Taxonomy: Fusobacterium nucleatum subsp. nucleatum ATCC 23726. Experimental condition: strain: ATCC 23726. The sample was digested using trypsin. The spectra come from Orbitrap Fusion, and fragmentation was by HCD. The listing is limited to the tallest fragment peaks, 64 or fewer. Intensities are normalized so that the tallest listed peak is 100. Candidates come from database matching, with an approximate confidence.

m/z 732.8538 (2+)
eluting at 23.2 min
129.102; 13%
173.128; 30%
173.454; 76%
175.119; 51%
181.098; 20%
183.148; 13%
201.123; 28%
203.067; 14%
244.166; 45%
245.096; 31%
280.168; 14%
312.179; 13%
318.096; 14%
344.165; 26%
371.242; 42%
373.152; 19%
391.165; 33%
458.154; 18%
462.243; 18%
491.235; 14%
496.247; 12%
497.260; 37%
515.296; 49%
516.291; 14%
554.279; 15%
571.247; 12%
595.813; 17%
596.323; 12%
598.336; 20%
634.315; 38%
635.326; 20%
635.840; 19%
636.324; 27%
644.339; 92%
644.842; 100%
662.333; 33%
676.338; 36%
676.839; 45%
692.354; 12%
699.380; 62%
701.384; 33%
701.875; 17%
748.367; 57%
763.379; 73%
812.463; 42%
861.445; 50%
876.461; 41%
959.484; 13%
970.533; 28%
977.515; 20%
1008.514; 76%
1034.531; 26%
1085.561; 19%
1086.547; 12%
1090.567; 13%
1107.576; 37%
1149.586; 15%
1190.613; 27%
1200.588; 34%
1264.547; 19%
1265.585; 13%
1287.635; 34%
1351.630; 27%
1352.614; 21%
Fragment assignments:
175.12,y(1) +R
371.24,y(3) +PV
515.30,y(5) +GS
662.33,y(6) +M(+15.99)
763.38,y(7) +T
876.46,y(8) +L
977.52,y(9) +T
1034.53,y(10) +G
1351.63,y(13) +SDD
201.12,b(2) +IS
598.34,y(6)-CH4SO
699.38,y(7)-CH4SO
812.46,y(8)-CH4SO
970.53,y(10)-CH4SO
1085.56,y(11)-CH4SO
1200.59,y(12)-CH4SO
571.25,b(6)-H2O
173.13,a(2)
318.10,SDD internal
Putative IDs: {"ISDDGTLTM(+15.99)GSPVR": 0.99}
Mods: oxidation on M9
Formula: C59H101N17O24S
Monoisotopic mass: 1463.6926 Da
Precursor mass error: +0.3 ppm
Explained intensity: 33%
Protein match: FAD:protein FMN transferase (HMPREF0397_1843, D5RF58)
Position in protein: 160-173
Precursor neutral mass: 1463.693 Da
Residues whose order the peaks leave open: G10-S11, P12-V13